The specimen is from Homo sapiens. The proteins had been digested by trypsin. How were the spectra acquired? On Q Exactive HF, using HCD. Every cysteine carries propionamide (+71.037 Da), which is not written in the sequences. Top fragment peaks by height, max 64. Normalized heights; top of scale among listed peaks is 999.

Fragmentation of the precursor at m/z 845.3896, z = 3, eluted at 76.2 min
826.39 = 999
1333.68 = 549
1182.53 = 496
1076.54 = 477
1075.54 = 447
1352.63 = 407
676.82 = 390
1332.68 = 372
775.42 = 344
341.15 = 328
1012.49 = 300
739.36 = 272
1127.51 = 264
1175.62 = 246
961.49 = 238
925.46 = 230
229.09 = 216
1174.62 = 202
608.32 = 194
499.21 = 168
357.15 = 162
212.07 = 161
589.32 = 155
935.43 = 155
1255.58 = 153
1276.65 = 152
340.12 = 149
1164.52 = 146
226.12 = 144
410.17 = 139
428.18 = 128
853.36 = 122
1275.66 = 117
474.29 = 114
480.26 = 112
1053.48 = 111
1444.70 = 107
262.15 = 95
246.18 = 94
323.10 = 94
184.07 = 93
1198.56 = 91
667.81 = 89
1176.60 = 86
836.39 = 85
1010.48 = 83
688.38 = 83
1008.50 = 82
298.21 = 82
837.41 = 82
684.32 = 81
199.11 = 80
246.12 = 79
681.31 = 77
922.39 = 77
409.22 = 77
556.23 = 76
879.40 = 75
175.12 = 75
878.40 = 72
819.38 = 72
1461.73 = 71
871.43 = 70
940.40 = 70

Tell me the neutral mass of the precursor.
Result 2533.147 Da; calc: (m/z − 1.00728) × 3.

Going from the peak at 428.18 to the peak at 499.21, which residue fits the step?
The spacing of 71.03 matches alanine (A), whose residue mass is 71.04.

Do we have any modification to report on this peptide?
The answer is no.

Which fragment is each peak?
m/z 826.39: y(7)
m/z 1182.53: b(13)
m/z 1352.63: y(13)
m/z 676.82: y(13)++
m/z 341.15: PGAD internal
m/z 1012.49: y(9)
m/z 739.36: y(6)
m/z 1127.51: y(10)
m/z 925.46: y(8)
m/z 608.32: y(5)
m/z 499.21: b(6)
m/z 1255.58: y(12)
m/z 1164.52: b(13)-H2O
m/z 226.12: AGP internal
m/z 410.17: b(5)-H2O
m/z 428.18: b(5)
m/z 853.36: b(10)
m/z 480.26: y(4)
m/z 1053.48: b(12)
m/z 262.15: y(2)
m/z 1198.56: y(11)
m/z 667.81: y(13)-H2O++
m/z 199.11: PT internal
m/z 922.39: b(11)-H2O
m/z 409.22: y(3)
m/z 556.23: b(7)
m/z 175.12: y(1)
m/z 940.40: b(11)

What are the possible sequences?
GDPTGAGPEASLEPGADSVSMQAFSR
Certainty: confident
Other candidates: none close

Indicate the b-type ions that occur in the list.
b5, b6, b7, b10, b11, b12 and b13.

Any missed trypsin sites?
Missed sites: 0.